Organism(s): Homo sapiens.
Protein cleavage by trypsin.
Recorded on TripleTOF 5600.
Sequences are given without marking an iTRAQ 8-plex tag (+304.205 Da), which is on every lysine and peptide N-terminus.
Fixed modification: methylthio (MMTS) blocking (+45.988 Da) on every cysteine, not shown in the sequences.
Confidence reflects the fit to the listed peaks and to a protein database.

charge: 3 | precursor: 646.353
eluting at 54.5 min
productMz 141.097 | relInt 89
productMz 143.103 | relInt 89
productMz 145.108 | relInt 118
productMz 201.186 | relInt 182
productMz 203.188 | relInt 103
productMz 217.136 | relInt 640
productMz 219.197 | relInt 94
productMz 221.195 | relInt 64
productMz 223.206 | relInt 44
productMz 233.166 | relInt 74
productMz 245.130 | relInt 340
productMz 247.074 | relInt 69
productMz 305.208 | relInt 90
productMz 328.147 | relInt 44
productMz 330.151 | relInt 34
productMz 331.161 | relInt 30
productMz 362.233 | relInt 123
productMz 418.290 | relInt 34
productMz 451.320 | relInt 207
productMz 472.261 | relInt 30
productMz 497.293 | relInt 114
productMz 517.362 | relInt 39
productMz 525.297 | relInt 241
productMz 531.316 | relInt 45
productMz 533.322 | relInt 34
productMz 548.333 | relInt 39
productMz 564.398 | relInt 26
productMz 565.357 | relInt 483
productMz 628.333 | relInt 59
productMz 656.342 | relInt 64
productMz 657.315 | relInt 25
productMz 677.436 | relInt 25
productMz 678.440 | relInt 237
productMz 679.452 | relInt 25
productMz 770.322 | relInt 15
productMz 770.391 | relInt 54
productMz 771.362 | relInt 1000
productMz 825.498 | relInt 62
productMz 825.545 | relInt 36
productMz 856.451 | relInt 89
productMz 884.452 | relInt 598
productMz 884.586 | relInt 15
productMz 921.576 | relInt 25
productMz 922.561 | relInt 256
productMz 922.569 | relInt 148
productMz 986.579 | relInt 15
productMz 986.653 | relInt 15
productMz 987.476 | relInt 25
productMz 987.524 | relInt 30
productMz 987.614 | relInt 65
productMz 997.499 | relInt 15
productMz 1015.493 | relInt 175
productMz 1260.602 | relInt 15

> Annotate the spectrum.
int LM-CO 217.136
int LM 245.130
int MD 247.074
b1 362.233
y1 451.320
a2 497.293
b2 525.297
y2-NH3 548.333
y2 565.357
a3 628.333
b3 656.342
y3 678.440
b4 771.362
y4 825.498
a5 856.451
b5 884.452
y5 922.569
b6-H2O 997.499
b6 1015.493

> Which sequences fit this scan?
1. GYMDLMPFINK - 99%

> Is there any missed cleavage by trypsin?
No, none.